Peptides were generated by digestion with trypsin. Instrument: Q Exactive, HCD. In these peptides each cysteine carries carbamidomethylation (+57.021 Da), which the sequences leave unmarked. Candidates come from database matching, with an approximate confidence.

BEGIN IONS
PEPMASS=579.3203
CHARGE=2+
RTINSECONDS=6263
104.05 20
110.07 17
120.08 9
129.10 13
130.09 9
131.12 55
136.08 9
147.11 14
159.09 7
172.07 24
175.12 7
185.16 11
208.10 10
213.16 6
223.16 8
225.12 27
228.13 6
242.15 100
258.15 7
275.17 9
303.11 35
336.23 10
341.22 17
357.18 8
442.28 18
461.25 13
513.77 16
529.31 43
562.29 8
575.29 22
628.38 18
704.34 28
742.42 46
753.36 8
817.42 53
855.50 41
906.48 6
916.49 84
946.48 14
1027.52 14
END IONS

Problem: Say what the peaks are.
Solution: 129.10 [y1-H2O], 130.09 [y1-NH3], 147.11 [y1], 159.09 [immonium W], 185.16 [internal-VL-CO], 213.16 [internal-VL], 225.12 [b2-NH3], 228.13 [internal-QV], 242.15 [b2], 258.15 [y2-NH3], 275.17 [y2], 341.22 [b3], 357.18 [internal-LEN], 461.25 [y3], 513.77 [y8-H2O++], 575.29 [y4], 704.34 [y5], 817.42 [y6], 916.49 [y7], 1027.52 [y8-NH3]

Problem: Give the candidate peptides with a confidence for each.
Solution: LQVLENWQK - 0.99